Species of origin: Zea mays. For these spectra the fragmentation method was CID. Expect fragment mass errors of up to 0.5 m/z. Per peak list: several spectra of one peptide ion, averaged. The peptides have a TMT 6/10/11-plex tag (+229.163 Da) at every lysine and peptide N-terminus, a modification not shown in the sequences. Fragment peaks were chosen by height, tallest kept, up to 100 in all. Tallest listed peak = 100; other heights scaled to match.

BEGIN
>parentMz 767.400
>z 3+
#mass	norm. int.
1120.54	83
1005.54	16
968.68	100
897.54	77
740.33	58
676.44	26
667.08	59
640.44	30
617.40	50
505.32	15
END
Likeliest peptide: QM[+15.9949]GLSDQDIVALSGGHTLGR
Conf.: high
Not ruled out: n/a
Modified residues: oxidation on M2
Formula: C93[13C]4H163N28[15N]O33S
Theoretical neutral mass: 2299.1793 Da
Explained intensity: 84%
Identified fragments: 640.44 = y6+; 897.54 = y9+; 968.68 = y10+; 505.32 = b2+; 1005.54 = b7+; 1120.54 = b8+; 617.40 = b9++; 667.08 = b10++